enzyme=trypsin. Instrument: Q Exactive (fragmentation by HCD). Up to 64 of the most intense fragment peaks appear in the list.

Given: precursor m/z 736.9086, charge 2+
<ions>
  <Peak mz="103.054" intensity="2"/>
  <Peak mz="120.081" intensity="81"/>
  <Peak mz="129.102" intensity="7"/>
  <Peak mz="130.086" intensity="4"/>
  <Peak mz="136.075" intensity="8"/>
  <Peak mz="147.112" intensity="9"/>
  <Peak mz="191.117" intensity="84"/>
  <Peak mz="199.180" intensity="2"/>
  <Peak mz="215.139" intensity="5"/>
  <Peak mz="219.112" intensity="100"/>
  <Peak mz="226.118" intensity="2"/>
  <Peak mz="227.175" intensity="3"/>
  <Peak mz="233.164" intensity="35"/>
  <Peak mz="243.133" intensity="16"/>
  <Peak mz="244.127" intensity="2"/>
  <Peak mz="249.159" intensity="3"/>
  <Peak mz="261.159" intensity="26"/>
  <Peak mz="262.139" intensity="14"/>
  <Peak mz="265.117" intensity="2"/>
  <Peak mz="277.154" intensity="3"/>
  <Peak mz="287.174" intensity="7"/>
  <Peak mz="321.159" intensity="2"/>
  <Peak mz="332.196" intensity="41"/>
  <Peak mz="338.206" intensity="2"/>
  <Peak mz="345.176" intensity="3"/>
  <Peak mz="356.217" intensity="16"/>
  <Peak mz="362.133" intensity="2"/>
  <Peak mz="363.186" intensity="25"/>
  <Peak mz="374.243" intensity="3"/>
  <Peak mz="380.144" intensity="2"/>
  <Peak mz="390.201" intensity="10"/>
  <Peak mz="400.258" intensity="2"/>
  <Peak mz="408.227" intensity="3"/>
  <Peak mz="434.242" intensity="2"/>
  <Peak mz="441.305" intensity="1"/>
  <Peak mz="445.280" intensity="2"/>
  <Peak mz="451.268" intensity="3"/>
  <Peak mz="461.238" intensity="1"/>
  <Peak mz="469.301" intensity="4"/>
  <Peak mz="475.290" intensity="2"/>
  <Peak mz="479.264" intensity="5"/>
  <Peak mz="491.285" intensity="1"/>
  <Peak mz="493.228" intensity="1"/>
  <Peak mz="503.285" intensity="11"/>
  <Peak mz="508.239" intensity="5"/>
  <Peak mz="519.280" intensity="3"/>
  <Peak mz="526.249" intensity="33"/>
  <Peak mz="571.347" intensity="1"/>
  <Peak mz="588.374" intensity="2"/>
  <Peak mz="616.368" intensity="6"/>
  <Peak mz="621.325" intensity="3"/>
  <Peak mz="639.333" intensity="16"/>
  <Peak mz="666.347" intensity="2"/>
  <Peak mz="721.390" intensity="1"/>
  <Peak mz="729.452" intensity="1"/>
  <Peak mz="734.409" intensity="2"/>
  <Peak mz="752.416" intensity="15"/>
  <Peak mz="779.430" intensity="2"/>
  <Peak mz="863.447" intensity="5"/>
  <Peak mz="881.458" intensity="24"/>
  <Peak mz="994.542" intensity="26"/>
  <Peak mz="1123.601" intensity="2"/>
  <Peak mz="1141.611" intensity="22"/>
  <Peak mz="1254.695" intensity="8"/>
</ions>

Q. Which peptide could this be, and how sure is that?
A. AFLFIELLYTDK (confident)

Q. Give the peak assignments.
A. 147.11 (y1+), 262.14 (y2+), 363.19 (y3+), 526.25 (y4+), 639.33 (y5+), 752.42 (y6+), 881.46 (y7+), 994.54 (y8+), 1141.61 (y9+), 1254.70 (y10+), 219.11 (b2+), 332.20 (b3+), 479.26 (b4+), 721.39 (b6+), 129.10 (y1-H2O+), 130.09 (y1-NH3+), 244.13 (y2-H2O+), 345.18 (y3-H2O+), 508.24 (y4-H2O+), 621.33 (y5-H2O+), 734.41 (y6-H2O+), 863.45 (y7-H2O+), 1123.60 (y9-H2O+), 191.12 (a2+), 451.27 (a4+), 199.18 (internal LL-CO), 215.14 (internal IE-CO), 227.18 (internal LL), 233.16 (internal FL-CO), 243.13 (internal IE), 249.16 (internal LY-CO), 261.16 (internal FL), 265.12 (internal YT), 277.15 (internal LY), 338.21 (internal IEL-H2O), 356.22 (internal IEL), 362.13 (internal YTD-H2O), 374.24 (internal LFI), 380.14 (internal YTD), 390.20 (internal FIE), 408.23 (internal FLF), 469.30 (internal IELL), 491.29 (internal LLYT), 493.23 (internal LYTD), 503.29 (internal LFIE), 519.28 (internal ELLY), 120.08 (imm F), 136.08 (imm Y)

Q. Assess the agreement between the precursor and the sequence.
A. The m/z should be 736.9054 in theory, so the error is +4.3 ppm.

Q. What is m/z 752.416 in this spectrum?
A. mz=752.416; ion=y6+; description=the last 6 residues (LLYTDK), charge 1+

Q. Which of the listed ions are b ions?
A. b2, b3, b4 and b6.

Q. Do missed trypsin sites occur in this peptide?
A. Zero.